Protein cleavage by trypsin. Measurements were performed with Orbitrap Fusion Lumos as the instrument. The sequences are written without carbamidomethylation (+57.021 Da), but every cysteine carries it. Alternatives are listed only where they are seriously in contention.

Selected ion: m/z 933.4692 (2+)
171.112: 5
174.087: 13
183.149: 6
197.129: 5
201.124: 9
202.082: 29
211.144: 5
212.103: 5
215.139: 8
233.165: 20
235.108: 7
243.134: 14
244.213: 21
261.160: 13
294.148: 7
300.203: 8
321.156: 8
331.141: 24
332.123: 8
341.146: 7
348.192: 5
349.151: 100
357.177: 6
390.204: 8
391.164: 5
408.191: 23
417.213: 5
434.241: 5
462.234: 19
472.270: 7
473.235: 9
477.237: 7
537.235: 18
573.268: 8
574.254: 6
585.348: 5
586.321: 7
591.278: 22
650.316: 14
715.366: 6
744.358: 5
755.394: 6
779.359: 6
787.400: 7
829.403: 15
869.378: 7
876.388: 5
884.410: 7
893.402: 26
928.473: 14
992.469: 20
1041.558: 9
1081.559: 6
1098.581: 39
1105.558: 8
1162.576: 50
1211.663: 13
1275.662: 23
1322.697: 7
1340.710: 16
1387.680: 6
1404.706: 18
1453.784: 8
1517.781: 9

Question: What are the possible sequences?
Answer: NSFIEIGLVNELENM[Oxidation]K
Chance of being right: 0.99
Lower-ranked matches: none in contention

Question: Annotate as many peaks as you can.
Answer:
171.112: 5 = int(IG)
174.087: 13 = a2
183.149: 6 = ?
197.129: 5 = ?
201.124: 9 = ?
202.082: 29 = b2
211.144: 5 = ?
212.103: 5 = ?
215.139: 8 = int(IE-28)
233.165: 20 = int(FI-28)
235.108: 7 = int(SF)
243.134: 14 = int(IE)
244.213: 21 = ?
261.160: 13 = int(FI)
294.148: 7 = y2
300.203: 8 = ?
321.156: 8 = a3
331.141: 24 = b3-18
332.123: 8 = b3-17
341.146: 7 = ?
348.192: 5 = int(SFI)
349.151: 100 = b3
357.177: 6 = int(NEL)
390.204: 8 = int(FIE)
391.164: 5 = y3-17
408.191: 23 = y3
417.213: 5 = ?
434.241: 5 = a4
462.234: 19 = b4
472.270: 7 = ?
473.235: 9 = y4-64
477.237: 7 = int(SFIE)
537.235: 18 = y4
573.268: 8 = b5-18
574.254: 6 = b5-17
585.348: 5 = ?
586.321: 7 = y5-64
591.278: 22 = b5
650.316: 14 = y5
715.366: 6 = y6-64
744.358: 5 = b7-17
755.394: 6 = ?
779.359: 6 = y6
787.400: 7 = ?
829.403: 15 = y7-64
869.378: 7 = ?
876.388: 5 = ?
884.410: 7 = ?
893.402: 26 = y7
928.473: 14 = y8-64
992.469: 20 = y8
1041.558: 9 = y9-64
1081.559: 6 = ?
1098.581: 39 = y10-64
1105.558: 8 = y9
1162.576: 50 = y10
1211.663: 13 = y11-64
1275.662: 23 = y11
1322.697: 7 = ?
1340.710: 16 = y12-64
1387.680: 6 = y12-17
1404.706: 18 = y12
1453.784: 8 = y13-64
1517.781: 9 = y13

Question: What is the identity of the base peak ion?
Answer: That's b3 at m/z 349.151, in other words the first 3 residues (NSF), charge 1+.

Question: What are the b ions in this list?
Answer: b2, b3, b4 and b5.

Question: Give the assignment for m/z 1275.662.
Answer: m/z 1275.662 represents y11, namely the last 11 residues (IGLVNELENMK), charge 1+.

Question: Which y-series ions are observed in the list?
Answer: y2, y3, y4, y5, y6, y7, y8, y9, y10, y11, y12 and y13.